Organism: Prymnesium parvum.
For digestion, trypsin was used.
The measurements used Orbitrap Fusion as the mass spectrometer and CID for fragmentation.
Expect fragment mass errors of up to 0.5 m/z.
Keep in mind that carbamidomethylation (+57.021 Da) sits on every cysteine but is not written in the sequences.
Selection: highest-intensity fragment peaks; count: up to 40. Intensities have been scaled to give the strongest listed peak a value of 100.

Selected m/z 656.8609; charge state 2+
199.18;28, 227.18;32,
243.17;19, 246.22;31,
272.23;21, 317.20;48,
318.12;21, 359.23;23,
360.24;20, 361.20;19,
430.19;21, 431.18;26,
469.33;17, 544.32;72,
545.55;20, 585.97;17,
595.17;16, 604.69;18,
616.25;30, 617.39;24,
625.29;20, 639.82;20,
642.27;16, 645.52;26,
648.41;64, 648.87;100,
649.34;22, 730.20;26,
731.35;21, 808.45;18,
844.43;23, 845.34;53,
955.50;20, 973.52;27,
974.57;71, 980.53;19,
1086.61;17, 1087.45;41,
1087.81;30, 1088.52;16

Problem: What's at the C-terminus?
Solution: R (arginine).

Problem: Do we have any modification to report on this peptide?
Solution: None to report.

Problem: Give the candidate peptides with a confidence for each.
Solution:
- LLLENNADIAAR: 99%

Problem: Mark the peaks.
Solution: 246.22 y2 +AR, 317.20 y3 +A, 430.19 y4 +I, 616.25 y6 +AD, 730.20 y7 +N, 844.43 y8 +N, 973.52 y9 +E, 1086.61 y10 +L, 227.18 b2 +LL, 469.33 b4 +LE, 955.50 y9-H2O, 199.18 a2

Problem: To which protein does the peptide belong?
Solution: PARP (AB1Y20_014143, A0AB34IDG0), residues 84 to 95; number of other genes with the same peptide: 7.

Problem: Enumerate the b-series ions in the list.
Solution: b2 and b4.

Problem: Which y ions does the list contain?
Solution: y2, y3, y4, y6, y7, y8, y9 and y10.

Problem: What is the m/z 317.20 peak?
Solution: m/z 317.20 is due to y3, that is, the last 3 residues (AAR), charge 1+.